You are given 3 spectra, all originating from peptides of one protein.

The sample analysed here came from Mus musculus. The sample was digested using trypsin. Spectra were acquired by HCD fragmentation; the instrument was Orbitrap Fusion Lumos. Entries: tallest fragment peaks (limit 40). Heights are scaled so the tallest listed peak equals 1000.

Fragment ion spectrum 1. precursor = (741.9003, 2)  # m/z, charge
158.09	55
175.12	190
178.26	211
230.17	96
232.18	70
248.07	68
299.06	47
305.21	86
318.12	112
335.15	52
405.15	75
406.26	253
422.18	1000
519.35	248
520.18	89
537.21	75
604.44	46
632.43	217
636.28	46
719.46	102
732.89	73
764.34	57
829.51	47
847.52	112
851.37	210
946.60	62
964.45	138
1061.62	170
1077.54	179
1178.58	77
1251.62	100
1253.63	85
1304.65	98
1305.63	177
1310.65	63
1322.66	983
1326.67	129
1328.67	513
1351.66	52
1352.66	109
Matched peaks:
175.12  y_1 +R
335.15  y_2 +C[+57.0215]
422.18  y_3 +S
537.21  y_4 +D
636.28  y_5 +V
764.34  y_6 +Q
851.37  y_7 +S
964.45  y_8 +I
1077.54  y_9 +L
406.26  b_1 +[+304.2071]-T
519.35  b_2 +L
632.43  b_3 +I
719.46  b_4 +S
847.52  b_5 +Q
946.60  b_6 +V
1061.62  b_7 +D
158.09  y_1-NH3
318.12  y_2-NH3
405.15  y_3-NH3
520.18  y_4-NH3
829.51  b_5-H2O
604.44  a_3
732.89  prec-H2O^2
248.07  internal SC[+57.0215]
305.21  whole tag
Interpretation: [+304.2071]-TLISQVDSC[+57.0215]R, 0.99

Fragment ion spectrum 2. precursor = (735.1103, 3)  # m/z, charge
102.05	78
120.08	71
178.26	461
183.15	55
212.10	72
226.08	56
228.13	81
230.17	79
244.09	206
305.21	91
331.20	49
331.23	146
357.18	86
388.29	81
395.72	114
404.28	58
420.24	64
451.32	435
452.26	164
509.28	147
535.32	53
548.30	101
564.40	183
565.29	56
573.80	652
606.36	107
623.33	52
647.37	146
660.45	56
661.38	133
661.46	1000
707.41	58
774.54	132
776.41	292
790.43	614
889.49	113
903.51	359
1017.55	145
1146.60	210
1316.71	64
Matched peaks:
451.32  y_1 +K[+304.2071]
564.40  y_2 +L
661.46  y_3 +P
331.23  y_3^2
774.54  y_4 +L
548.30  b_2 +[+304.2071]-NE
661.38  b_3 +L
790.43  b_4 +E
903.51  b_5 +L
1017.55  b_6 +N
1146.60  b_7 +E
1316.71  b_9 +VA
226.08  internal NE-H2O
228.13  internal LN
244.09  internal NE
357.18  internal ELN
102.05  immonium E
305.21  whole tag
Interpretation: [+304.2071]-NELELNEVALLPLK[+304.2071], 0.99

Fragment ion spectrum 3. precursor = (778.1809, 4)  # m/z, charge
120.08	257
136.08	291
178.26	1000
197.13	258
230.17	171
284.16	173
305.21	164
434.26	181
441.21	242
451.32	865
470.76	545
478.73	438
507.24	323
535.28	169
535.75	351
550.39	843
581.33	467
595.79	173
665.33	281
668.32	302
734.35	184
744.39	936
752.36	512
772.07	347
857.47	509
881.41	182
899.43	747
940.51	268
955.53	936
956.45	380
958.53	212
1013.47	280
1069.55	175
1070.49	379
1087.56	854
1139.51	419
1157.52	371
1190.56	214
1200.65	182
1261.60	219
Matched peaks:
451.32  y_1 +K[+304.2071]
550.39  y_2 +V
955.53  y_11^2
434.26  b_1 +[+304.2071]-E
581.33  b_2 +F
744.39  b_3 +Y
857.47  b_4 +L
958.53  b_5 +T
1087.56  b_6 +E
1200.65  b_7 +I
940.51  b_5-H2O
1069.55  b_6-H2O
120.08  immonium F
136.08  immonium Y
305.21  whole tag
Interpretation: [+304.2071]-EFYLTEIPWK[+304.2071]DEDDAVVK[+304.2071], 0.99

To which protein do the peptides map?
Coiled-coil domain-containing protein 141 (Ccdc141, E9Q8Q6).